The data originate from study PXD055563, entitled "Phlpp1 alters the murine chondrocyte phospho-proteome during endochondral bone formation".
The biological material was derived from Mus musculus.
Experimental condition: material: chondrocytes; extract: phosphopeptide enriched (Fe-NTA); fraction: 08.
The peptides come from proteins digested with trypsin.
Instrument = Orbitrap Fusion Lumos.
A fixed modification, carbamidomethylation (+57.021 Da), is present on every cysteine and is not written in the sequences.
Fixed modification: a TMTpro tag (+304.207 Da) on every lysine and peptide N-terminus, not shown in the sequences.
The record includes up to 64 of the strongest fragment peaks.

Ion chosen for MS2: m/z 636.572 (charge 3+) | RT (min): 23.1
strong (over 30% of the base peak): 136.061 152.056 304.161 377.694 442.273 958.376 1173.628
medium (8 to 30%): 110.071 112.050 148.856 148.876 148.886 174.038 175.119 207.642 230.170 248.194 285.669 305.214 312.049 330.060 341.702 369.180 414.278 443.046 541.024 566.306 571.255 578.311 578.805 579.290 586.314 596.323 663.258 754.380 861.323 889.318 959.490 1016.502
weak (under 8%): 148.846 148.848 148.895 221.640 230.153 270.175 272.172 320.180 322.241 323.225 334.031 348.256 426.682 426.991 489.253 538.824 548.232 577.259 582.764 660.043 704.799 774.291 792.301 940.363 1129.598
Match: HQS(+79.97)DPS(+79.97)EDEDER
Probability correct: 99%
Calculated mass: 1906.6944 Da
Intensity explained: 34%
Cleavages seen: 8 of 11
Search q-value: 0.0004
Source protein: Serine/threonine-protein kinase Sgk3 (Sgk3, Q9ERE3)
Residues: 124-135
Taxon: Mus musculus
Observed mass: 1906.694 Da
Identified fragments: 175.119 is y1 +R | 304.161 is y2 +E | 548.232 is y4 +ED | 663.258 is y5 +D | 792.301 is y6 +E | 442.273 is b1 +H | 221.640 is b1^2+ | 285.669 is b2^2+ +Q | 426.682 is b4^2+ +S(+79.97)D | 774.291 is y6-H2O | 861.323 is y7-H3PO4 | 958.376 is y8-H3PO4 | 320.180 is b3-H3PO4^2+ | 754.380 is b4-H3PO4 | 377.694 is b4-H3PO4^2+ | 414.278 is a1 | 110.071 is imm H | 305.214 is cleaved tag